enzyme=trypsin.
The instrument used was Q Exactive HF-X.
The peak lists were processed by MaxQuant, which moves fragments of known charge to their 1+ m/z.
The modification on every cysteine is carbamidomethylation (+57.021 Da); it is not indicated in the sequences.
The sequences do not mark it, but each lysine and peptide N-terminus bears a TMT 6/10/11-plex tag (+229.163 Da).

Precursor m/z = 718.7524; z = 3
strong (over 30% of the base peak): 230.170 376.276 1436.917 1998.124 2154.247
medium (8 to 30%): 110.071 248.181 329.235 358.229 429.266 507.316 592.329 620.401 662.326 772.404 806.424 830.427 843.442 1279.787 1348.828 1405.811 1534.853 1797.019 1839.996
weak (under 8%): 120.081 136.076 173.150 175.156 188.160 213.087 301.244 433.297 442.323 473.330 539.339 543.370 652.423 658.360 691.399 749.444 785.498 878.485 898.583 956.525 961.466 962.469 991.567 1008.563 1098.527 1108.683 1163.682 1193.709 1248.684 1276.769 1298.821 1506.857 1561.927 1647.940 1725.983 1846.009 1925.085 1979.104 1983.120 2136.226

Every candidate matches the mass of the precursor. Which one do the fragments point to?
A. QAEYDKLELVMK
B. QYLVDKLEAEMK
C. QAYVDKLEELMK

C fits best. Counting the matched b and y ions gives 7 for A, 5 for B and 19 for C.

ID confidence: almost certain, 99%
Annotated peaks: 376.276 -> y1; 507.316 -> y2; 620.401 -> y3; 749.444 -> y4; 878.485 -> y5; 991.567 -> y6; 1348.828 -> y7; 1725.983 -> y10; 1797.019 -> y11; 358.229 -> b1; 429.266 -> b2; 592.329 -> b3; 691.399 -> b4; 806.424 -> b5; 1163.682 -> b6; 1276.769 -> b7; 1405.811 -> b8; 1534.853 -> b9; 1647.940 -> b10; 1506.857 -> a9; 2154.247 -> precursor; 136.076 -> imm. Y; 230.170 -> intact tag